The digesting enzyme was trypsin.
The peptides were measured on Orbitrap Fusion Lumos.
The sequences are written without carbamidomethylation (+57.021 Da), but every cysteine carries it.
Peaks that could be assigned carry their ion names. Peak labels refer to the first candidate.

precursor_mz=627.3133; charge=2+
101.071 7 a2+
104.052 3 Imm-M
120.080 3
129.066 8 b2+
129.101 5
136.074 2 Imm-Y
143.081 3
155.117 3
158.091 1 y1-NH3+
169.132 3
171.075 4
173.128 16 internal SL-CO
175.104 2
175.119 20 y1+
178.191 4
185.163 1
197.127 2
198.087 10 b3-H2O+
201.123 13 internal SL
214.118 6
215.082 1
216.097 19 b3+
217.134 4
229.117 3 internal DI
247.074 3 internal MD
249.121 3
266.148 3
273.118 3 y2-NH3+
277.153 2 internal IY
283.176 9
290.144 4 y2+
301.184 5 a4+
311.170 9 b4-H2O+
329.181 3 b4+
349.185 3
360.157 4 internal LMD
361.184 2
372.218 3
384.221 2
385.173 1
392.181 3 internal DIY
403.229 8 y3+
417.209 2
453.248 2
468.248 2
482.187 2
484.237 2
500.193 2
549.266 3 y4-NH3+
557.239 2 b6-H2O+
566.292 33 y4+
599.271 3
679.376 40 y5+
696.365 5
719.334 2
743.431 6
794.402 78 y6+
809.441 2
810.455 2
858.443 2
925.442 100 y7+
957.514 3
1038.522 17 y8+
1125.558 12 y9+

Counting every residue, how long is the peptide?
Number of residues: 11.

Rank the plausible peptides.
* GASLMDIYLDR [99%]

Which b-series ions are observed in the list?
b2, b3 and b4.

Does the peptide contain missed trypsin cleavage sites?
None present.

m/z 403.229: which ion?
The peak at m/z 403.229 is assigned to y3+, which represents the last 3 residues (LDR), charge 1+.